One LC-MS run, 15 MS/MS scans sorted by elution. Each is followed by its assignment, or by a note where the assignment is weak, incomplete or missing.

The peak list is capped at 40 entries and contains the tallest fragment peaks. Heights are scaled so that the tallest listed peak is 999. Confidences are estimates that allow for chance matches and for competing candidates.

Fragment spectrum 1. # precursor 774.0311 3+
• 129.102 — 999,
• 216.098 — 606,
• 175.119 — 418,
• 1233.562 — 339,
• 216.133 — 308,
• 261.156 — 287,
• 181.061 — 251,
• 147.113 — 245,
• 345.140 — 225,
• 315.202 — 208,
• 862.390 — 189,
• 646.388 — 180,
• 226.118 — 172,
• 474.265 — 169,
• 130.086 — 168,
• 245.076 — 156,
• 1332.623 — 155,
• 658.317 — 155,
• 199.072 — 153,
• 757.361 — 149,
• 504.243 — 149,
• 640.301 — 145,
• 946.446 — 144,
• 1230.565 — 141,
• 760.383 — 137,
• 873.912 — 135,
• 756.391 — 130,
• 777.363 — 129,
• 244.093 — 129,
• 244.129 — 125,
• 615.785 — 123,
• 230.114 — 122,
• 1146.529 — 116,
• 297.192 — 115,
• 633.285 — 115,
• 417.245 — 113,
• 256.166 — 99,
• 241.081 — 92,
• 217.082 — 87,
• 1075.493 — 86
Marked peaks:
mz,ion
129.102,y(1)-H2O+
130.086,y(1)-NH3+
147.113,y(1)+
199.072,b(2)-NH3+
216.098,b(2)+
244.129,y(2)-NH3+
261.156,y(2)+
345.140,b(3)+
504.243,y(4)+
615.785,b(10)++
633.285,y(5)+
862.390,y(7)+
873.912,y(14)++
1230.565,b(10)+
ID: SQELDKREEDVQTQENENK at M+1, 99%

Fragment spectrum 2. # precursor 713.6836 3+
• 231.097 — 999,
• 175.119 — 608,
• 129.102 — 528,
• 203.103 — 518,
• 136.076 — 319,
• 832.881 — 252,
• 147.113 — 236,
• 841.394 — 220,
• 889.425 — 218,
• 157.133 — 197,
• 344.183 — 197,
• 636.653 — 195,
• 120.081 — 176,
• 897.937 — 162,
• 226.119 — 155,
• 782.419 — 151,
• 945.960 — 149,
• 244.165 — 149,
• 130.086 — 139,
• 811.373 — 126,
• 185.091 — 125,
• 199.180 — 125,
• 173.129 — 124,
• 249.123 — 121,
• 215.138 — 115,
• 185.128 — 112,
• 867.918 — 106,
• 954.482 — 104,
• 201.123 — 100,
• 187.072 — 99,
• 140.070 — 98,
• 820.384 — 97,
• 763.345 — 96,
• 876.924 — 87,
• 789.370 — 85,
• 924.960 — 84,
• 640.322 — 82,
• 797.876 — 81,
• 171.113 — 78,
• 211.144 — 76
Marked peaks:
mz,ion
136.076,immonium Y
173.129,internal LS-CO
175.119,y(1)+
187.072,internal GE
201.123,internal LS
203.103,a(2)+
231.097,b(2)+
344.183,b(3)+
636.653,y(15)+++
640.322,y(9)++
789.370,y(12)-NH3++
797.876,y(12)++
832.881,y(13)-NH3++
841.394,y(13)++
889.425,y(14)-NH3++
897.937,y(14)++
945.960,y(15)-NH3++
954.482,y(15)++
ID: TEILSGEEERYREELER at M+1, 90%

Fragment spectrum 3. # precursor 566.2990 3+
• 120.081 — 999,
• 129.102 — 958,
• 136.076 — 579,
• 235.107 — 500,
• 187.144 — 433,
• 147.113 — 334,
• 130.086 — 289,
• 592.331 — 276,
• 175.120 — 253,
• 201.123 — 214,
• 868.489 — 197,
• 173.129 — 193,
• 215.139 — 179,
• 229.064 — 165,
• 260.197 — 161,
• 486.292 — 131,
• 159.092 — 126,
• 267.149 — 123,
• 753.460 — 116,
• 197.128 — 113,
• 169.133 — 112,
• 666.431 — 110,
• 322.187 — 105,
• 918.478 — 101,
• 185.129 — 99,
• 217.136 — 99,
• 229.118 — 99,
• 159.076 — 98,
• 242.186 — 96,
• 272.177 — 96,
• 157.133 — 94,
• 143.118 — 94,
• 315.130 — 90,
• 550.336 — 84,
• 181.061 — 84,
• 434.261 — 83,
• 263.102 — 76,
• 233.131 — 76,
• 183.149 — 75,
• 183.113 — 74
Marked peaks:
mz,ion
129.102,y(1)-H2O+
130.086,y(1)-NH3+
136.076,immonium Y
147.113,y(1)+
242.186,b(2)+
260.197,y(2)+
434.261,y(4)+
592.331,y(6)+
ID: IKADGLYDDISASSIK at M+1, 90%

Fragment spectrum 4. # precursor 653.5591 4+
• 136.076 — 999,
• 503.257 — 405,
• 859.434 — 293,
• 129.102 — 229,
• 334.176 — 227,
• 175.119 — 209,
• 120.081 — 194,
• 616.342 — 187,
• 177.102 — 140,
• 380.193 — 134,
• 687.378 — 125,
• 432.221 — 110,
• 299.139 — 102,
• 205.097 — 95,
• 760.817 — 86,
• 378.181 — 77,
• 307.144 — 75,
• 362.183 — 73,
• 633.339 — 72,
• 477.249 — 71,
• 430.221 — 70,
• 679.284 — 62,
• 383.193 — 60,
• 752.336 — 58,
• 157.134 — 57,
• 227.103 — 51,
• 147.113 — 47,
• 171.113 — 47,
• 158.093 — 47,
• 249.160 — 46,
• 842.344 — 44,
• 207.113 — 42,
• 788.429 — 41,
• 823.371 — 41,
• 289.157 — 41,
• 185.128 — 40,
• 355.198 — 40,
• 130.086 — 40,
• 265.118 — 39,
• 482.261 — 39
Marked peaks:
mz,ion
136.076,immonium Y
157.134,internal AI-CO
158.093,y(1)-NH3+
175.119,y(1)+
185.128,internal AI
265.118,internal YT
362.183,b(3)-H2O+
380.193,b(3)+
432.221,y(3)+
503.257,y(4)+
616.342,y(5)+
687.378,y(6)+
752.336,b(6)+
788.429,y(7)+
823.371,b(7)+
ID: EIHWDAATEGEKYEYTAIAQER at M+1, 90%

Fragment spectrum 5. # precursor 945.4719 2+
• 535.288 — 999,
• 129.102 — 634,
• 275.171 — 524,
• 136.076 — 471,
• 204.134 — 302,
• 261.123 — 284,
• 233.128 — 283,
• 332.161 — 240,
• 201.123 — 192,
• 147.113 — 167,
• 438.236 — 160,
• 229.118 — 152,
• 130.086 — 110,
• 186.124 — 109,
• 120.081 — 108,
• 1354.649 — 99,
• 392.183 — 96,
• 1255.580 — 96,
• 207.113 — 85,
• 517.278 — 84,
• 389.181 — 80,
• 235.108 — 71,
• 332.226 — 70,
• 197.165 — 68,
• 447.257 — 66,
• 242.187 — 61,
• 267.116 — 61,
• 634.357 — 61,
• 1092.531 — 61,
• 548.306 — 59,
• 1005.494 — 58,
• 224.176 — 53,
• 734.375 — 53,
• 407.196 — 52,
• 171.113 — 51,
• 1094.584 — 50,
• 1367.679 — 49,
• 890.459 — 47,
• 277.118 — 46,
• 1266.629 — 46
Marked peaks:
mz,ion
120.081,immonium F
129.102,y(1)-H2O+
130.086,y(1)-NH3+
136.076,immonium Y
147.113,y(1)+
186.124,y(2)-H2O+
201.123,internal LS
204.134,y(2)+
207.113,internal SF-CO
224.176,b(2)-H2O+
233.128,internal PY-CO
235.108,internal SF
242.187,b(2)+
261.123,internal PY
275.171,y(3)+
277.118,internal FE
332.161,internal PYA
389.181,internal PYAG
438.236,y(4)+
535.288,y(5)+
634.357,y(6)+
734.375,b(6)+
890.459,b(8)+
1005.494,b(9)+
1092.531,b(10)+
1255.580,b(11)+
1354.649,b(12)+
ID: KLSFEEGVDSYVPYAGK at M+1, 99%

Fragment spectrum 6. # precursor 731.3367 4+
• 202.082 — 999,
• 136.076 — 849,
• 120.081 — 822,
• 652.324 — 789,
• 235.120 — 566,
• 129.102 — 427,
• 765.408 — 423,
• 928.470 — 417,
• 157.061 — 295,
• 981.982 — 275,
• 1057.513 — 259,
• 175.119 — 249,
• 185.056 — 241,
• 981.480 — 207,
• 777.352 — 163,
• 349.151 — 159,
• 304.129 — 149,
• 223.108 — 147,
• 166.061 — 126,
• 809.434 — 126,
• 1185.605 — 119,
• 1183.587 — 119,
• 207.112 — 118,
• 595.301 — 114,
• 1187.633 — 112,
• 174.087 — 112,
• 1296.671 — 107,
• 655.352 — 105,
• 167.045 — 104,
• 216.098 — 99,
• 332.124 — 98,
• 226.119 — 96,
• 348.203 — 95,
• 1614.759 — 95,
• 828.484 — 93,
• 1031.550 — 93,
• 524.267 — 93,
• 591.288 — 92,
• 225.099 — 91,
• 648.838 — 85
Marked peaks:
mz,ion
120.081,immonium F
136.076,immonium Y
174.087,a(2)+
175.119,y(1)+
185.056,b(2)-NH3+
202.082,b(2)+
235.120,internal PH
332.124,b(3)-NH3+
348.203,internal PHI
349.151,b(3)+
524.267,y(4)+
591.288,internal PHINE
595.301,y(5)+
652.324,y(6)+
765.408,y(7)+
928.470,y(8)+
981.480,y(17)++
981.982,y(17)++ M+1
1057.513,y(9)+
1185.605,y(10)+
1614.759,y(14)+
ID: SNFSGSYTDPHINEADKEYLGAAFMR at M+2, 90%

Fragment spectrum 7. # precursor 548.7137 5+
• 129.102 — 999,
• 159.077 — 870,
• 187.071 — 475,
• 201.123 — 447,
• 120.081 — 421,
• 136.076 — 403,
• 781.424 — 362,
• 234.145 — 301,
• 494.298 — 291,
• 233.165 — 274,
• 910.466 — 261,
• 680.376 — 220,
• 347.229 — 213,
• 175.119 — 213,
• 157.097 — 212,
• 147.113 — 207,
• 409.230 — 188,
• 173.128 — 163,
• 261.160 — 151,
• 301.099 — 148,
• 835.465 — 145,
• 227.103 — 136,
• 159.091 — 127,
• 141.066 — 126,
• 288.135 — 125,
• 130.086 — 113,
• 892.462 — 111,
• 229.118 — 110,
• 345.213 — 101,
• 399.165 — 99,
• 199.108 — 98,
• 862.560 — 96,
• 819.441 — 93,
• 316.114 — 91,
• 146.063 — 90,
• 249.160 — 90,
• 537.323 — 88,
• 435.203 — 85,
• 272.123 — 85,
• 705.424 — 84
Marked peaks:
mz,ion
129.102,a(2)+
136.076,immonium Y
157.097,b(2)+
175.119,y(1)+
272.123,b(3)+
409.230,y(3)+
537.323,y(4)+
705.424,y(12)++
862.560,y(7)+
ID: GVDLNTVYPELKAPLHEVLLKPHR at M+1, 90%

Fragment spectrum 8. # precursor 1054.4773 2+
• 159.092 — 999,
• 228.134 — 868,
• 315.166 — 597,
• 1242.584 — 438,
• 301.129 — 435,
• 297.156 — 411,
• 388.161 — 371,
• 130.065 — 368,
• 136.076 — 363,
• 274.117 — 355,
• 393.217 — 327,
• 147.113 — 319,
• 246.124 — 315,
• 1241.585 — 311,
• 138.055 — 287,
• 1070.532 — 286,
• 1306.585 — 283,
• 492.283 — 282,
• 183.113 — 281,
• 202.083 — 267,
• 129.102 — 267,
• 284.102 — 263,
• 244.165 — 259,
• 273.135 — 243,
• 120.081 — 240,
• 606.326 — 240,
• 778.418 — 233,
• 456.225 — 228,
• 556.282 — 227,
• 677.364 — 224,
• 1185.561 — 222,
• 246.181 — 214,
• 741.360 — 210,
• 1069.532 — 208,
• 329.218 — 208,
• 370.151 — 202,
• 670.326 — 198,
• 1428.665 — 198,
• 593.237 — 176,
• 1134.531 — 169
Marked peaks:
mz,ion
129.102,y(1)-H2O+
136.076,immonium Y
147.113,y(1)+
159.092,immonium W
228.134,b(2)+
246.181,y(2)+
297.156,b(3)-H2O+
315.166,b(3)+
329.218,y(3)-CH4SO+
370.151,internal NSW-H2O
388.161,internal NSW
393.217,y(3)+
492.283,y(4)-CH4SO+
556.282,y(4)+
606.326,y(5)-CH4SO+
670.326,y(5)+
677.364,y(6)-CH4SO+
741.360,y(6)+
1069.532,y(10)-CH4SO+
1070.532,y(10)-CH4SO+ M+1
1241.585,y(12)-CH4SO+
1242.584,y(12)-CH4SO+ M+1
ID: INSWNWGN[Deamidated]GAYTANYM[Oxidation]VK at M+2, 70% or INSWN[Deamidated]WGNGAYTANYM[Oxidation]VK at M+2, 20%

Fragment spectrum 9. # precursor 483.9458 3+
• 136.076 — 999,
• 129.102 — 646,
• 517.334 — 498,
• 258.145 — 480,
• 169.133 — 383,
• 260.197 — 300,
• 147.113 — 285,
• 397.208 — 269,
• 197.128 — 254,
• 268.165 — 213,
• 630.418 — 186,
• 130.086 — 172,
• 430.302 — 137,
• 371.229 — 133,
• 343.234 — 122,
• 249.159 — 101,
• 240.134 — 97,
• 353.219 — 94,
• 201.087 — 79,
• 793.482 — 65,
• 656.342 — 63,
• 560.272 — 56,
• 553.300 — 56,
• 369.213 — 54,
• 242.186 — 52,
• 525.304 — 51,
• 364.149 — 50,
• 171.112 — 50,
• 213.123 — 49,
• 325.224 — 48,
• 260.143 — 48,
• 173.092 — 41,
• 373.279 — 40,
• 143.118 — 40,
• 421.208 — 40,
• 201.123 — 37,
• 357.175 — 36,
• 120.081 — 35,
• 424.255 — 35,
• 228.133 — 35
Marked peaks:
mz,ion
129.102,y(1)-H2O+
130.086,y(1)-NH3+
136.076,immonium Y
143.118,internal VA-CO
147.113,y(1)+
169.133,internal PV-CO
171.112,internal VA
173.092,internal AE-CO
197.128,internal PV
201.087,internal AE
201.123,internal LS
240.134,internal LSG-H2O
242.186,y(2)-H2O+
258.145,internal LSG
260.143,b(2)+
260.197,y(2)+
268.165,internal PVA
325.224,internal KPV
364.149,internal AEY
371.229,internal LSGL
373.279,y(3)+
397.208,internal PVAE
421.208,internal YLSG
430.302,y(4)+
517.334,y(5)+
560.272,internal PVAEY
630.418,y(6)+
656.342,b(6)+
793.482,y(7)+
ID: MKPVAEYLSGLLK at M+1, 99%

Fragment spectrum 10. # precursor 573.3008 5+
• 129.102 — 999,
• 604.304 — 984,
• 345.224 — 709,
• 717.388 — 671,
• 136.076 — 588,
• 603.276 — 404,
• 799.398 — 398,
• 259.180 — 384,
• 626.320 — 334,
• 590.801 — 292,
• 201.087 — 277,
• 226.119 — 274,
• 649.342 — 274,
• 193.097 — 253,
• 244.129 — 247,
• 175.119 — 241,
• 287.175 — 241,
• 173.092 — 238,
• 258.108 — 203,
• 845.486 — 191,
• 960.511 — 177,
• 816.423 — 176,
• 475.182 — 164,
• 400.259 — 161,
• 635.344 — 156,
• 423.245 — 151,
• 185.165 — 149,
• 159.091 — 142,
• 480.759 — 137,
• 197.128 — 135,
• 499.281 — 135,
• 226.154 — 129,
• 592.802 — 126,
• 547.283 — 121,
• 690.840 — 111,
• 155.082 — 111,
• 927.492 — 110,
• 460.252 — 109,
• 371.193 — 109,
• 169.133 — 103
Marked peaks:
mz,ion
136.076,immonium Y
169.133,internal PV-CO
173.092,internal AE-CO
175.119,y(1)+
197.128,internal PV
201.087,internal AE
226.154,b(2)+
244.129,internal DK
258.108,internal AGE
345.224,y(3)+
371.193,internal AGEL
423.245,y(8)++
460.252,y(4)+
475.182,internal PDFD
480.759,y(9)++
547.283,y(5)+
590.801,y(11)++
592.802,b(11)++
603.276,b(5)+
604.304,y(6)+
626.320,y(12)++
649.342,b(12)++
690.840,y(13)++
717.388,y(7)+
799.398,b(7)+
845.486,y(8)+
927.492,b(8)+
960.511,y(9)+
ID: KPDFDPVKAGELLAEAGYDKLGSDGIR at M+1, 99%

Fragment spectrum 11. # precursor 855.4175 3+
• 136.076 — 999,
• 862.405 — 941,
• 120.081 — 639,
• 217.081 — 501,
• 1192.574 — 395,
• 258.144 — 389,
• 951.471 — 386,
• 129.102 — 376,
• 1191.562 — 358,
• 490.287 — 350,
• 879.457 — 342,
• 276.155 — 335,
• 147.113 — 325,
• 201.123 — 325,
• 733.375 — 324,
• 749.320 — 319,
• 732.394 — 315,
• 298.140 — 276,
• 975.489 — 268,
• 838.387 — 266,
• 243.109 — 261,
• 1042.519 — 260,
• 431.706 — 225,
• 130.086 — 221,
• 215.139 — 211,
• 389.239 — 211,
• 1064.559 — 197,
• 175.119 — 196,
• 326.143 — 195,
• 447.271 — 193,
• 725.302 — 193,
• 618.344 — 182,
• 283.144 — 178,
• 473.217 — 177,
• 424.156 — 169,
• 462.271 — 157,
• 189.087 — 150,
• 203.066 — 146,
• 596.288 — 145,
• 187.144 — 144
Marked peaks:
mz,ion
120.081,immonium F
129.102,y(1)-H2O+
130.086,y(1)-NH3+
136.076,immonium Y
147.113,y(1)+
187.144,internal IT-CO
189.087,internal TD-CO
201.123,internal LS
215.139,internal IT
217.081,internal TD
243.109,internal NQ
258.144,y(2)-H2O+
276.155,y(2)+
389.239,y(3)+
424.156,internal HGND
431.706,b(8)++
447.271,b(4)+
490.287,y(4)+
596.288,b(11)++
732.394,y(6)+
862.405,b(8)+
879.457,y(7)+
975.489,b(9)+
1042.519,y(8)+
1191.562,b(11)+
1192.574,b(11)+ M+1
ID: LPVHGNDEITDLSEYFNQTIEK at M+2, 99%

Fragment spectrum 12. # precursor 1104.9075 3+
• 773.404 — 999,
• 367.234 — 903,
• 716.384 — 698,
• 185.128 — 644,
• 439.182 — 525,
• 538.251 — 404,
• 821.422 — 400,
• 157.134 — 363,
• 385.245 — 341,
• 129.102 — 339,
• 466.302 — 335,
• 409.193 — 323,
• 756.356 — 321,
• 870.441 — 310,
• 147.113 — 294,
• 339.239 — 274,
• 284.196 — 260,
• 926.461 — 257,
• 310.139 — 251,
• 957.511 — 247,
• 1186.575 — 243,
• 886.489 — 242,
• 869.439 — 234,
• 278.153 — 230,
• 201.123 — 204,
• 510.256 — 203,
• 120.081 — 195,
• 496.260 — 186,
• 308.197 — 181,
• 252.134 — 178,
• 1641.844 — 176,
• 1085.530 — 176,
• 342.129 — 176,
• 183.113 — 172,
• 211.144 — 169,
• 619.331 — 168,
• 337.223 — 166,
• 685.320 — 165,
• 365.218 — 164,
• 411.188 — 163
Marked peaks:
mz,ion
120.081,immonium F
129.102,y(1)-H2O+
147.113,y(1)+
157.134,a(2)+
183.113,internal VT-H2O
185.128,b(2)+
201.123,internal VT
211.144,internal PL
252.134,internal GPP
278.153,y(2)+
284.196,b(3)+
308.197,internal PPI
310.139,internal PPD
339.239,internal PLK
342.129,internal PDE
365.218,internal IGPP
367.234,b(4)-H2O+
385.245,b(4)+
409.193,y(3)+
411.188,internal TPPD
439.182,internal PPDE
466.302,b(5)-H2O+
538.251,internal PPDEV
619.331,y(5)+
685.320,internal PPDEVF
716.384,y(6)+
773.404,y(7)+
821.422,y(15)++
886.489,y(8)+
1641.844,y(15)+
ID: ALVTVPLKELC[Carbamidomethyl]ESQTPPDEVFAIGPPIMMK at M+2, 65% or ALVTVPLKELC[Carbamidomethyl]ESQ[Deamidated]TPPDEVFAIGPPIMMK at M+1, 25%

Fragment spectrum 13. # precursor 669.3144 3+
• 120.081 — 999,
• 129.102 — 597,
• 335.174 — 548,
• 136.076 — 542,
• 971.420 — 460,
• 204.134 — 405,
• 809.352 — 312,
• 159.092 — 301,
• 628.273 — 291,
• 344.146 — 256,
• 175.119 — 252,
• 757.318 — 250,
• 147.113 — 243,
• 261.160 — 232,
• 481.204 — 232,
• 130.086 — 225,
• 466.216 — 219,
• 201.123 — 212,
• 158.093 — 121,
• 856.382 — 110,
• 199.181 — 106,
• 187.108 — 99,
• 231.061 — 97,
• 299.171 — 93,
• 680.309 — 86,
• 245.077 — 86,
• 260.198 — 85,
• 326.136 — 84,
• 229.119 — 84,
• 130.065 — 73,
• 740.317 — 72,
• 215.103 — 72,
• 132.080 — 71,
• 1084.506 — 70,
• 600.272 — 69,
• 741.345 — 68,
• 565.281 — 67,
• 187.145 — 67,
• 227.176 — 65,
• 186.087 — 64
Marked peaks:
mz,ion
120.081,immonium F
129.102,y(1)-H2O+
130.086,y(1)-NH3+
147.113,y(1)+
187.108,y(2)-NH3+
199.181,internal II-CO
201.123,internal EV-CO
204.134,y(2)+
215.103,internal VD
227.176,internal II
229.119,internal EV
231.061,b(2)+
245.077,internal ED
261.160,internal FL
326.136,internal EVD-H2O
335.174,y(3)+
344.146,internal EVD
466.216,y(4)+
481.204,internal HEVD
565.281,y(5)+
628.273,b(5)+
680.309,y(6)+
757.318,b(6)+
809.352,y(7)+
856.382,b(7)+
971.420,b(8)+
1084.506,b(9)+
ID: N[Deamidated]DFLHEVDIIEDVMMGK, 98%

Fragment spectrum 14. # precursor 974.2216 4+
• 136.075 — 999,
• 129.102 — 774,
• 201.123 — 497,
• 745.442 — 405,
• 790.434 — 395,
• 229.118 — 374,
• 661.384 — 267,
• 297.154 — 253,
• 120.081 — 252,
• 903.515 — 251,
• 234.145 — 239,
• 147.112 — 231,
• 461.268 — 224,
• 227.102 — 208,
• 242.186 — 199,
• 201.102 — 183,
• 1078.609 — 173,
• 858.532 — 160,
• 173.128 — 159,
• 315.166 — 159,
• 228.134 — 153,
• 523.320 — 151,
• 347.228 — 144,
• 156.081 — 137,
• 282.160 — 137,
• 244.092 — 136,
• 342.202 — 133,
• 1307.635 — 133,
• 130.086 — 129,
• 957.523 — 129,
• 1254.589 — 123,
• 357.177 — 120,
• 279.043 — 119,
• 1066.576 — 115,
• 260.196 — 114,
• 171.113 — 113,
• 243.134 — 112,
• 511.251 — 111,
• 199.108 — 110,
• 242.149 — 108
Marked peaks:
mz,ion
120.081,immonium F
129.102,y(1)-H2O+
130.086,y(1)-NH3+
136.075,immonium Y
147.112,y(1)+
199.108,internal PE-CO
201.123,a(2)+
227.102,internal PE
228.134,internal IN
229.118,b(2)+
234.145,y(2)+
242.186,internal LK
243.134,internal LE
297.154,internal SIN-H2O
315.166,internal SIN
342.202,b(3)+
347.228,y(3)+
461.268,y(4)+
661.384,y(6)+
790.434,y(7)+
903.515,y(8)+
1066.576,y(9)+
1254.589,b(20)++
ID: DILKPEEYDNPEYFFEHLIDMTSYLESINLSK at M+1, 90%

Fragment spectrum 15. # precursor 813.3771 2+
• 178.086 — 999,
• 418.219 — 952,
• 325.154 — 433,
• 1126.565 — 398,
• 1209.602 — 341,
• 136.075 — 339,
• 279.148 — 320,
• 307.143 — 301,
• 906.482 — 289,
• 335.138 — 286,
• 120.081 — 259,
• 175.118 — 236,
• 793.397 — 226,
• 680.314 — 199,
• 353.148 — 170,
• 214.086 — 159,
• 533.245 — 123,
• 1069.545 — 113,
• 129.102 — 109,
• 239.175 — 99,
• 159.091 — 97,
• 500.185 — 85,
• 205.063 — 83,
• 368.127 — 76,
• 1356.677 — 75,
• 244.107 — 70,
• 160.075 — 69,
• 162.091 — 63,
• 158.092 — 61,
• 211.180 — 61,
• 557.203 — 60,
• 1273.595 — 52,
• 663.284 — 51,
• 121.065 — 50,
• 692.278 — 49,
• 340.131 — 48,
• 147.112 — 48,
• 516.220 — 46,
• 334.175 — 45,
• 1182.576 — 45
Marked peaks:
mz,ion
120.081,immonium F
136.075,immonium Y
158.092,y(1)-NH3+
159.091,immonium W
175.118,y(1)+
178.086,a(1)+
205.063,internal M[Oxidation]G
244.107,internal GW
325.154,a(2)+
334.175,internal GYL
335.138,b(2)-H2O+
353.148,b(2)+
368.127,internal M[Oxidation]GY
418.219,y(3)+
500.185,b(3)+
516.220,y(4)-NH3+
533.245,y(4)+
557.203,b(4)+
663.284,y(5)-NH3+
680.314,y(5)+
793.397,y(6)+
906.482,y(7)+
1069.545,y(8)+
1126.565,y(9)+
1209.602,y(10)-CH4SO+
1273.595,y(10)+
1356.677,y(11)-CH4SO+
ID: [Acetyl]-YFM[Oxidation]GYLLFDGWR, 85%

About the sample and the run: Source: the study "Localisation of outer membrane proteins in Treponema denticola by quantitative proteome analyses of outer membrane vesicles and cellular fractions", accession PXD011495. The origin of the sample is Treponema denticola ATCC 35405. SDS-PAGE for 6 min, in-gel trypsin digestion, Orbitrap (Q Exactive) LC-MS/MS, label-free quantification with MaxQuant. The sample: strain: ATCC 35405. Protein digestion was performed with trypsin. The spectra were recorded on Q Exactive.